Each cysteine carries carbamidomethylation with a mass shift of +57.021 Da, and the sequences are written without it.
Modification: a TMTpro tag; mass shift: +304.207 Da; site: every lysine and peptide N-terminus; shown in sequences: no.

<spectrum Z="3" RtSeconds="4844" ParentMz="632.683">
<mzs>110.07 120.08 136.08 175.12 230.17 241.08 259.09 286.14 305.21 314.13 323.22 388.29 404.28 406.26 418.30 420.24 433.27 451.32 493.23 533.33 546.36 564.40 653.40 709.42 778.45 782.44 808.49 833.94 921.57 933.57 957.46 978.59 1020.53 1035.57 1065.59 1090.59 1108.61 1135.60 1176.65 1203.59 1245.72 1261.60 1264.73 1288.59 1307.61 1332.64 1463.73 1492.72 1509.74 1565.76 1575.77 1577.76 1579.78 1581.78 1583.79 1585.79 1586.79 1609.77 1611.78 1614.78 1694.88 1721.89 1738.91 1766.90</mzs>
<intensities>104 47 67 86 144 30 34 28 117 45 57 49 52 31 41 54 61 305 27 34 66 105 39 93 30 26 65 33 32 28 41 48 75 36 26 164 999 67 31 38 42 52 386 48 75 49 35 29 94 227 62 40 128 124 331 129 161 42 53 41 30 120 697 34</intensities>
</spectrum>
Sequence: TNAENEFVTIK + a sodium ion in place of a proton (+21.982 Da) (site open)
Conf.: outside chance
Precursor neutral mass: 1895.027 Da
Ions assigned:
120.08: imm(F)
305.21: tag ion
406.26: b1
451.32: y1
564.40: y2
1176.65: y7
1332.64: b9

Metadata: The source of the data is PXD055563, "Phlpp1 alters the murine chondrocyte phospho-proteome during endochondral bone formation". The sample derives from Mus musculus. Enzyme used for proteolysis: trypsin. Acquired on Orbitrap Fusion Lumos.